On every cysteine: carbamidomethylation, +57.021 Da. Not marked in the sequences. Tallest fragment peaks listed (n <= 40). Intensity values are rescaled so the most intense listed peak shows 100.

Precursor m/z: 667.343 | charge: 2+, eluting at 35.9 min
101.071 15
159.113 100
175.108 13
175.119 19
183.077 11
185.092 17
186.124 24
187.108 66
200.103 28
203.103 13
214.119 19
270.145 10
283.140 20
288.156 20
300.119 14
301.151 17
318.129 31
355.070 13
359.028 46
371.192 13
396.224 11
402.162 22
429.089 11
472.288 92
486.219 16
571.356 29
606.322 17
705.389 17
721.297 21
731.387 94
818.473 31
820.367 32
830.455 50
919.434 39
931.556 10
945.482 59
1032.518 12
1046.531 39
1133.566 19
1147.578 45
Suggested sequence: SVTTDVCVPISR
Estimated confidence: 0.99
Mods: only the fixed ones
Molecular formula: C55H96N16O20S
Theoretical neutral mass: 1332.6708 Da
Protein's organism: Cupriavidus necator
Measured neutral mass: 1332.671 Da
Peak labels:
101.071 15 ?
159.113 100 a2
175.108 13 int TT-CO
175.119 19 y1
183.077 11 ?
185.092 17 int TT-H2O
186.124 24 ?
187.108 66 b2
200.103 28 ?
203.103 13 int TT
214.119 19 ?
270.145 10 b3-H2O
283.140 20 ?
288.156 20 b3
300.119 14 int TTD-H2O
301.151 17 ?
318.129 31 int TTD
355.070 13 ?
359.028 46 ?
371.192 13 b4-H2O
396.224 11 ?
402.162 22 ?
429.089 11 ?
472.288 92 y4
486.219 16 b5-H2O
571.356 29 y5
606.322 17 ?
705.389 17 ?
721.297 21 ?
731.387 94 y6
818.473 31 ?
820.367 32 ?
830.455 50 y7
919.434 39 ?
931.556 10 ?
945.482 59 y8
1032.518 12 ?
1046.531 39 y9
1133.566 19 ?
1147.578 45 y10

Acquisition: The biological material was derived from Cupriavidus necator H16. Conditions of this sample: strain: H16 (DSM 428); genome: GCA_000009285.2; material: whole cells; setting: chemostat steady state; medium: minimal medium, ammonium limitation (fructose carbon source); dilution rate: 0.20 per hour. Protease used: trypsin. Instrument: Q Exactive HF, HCD.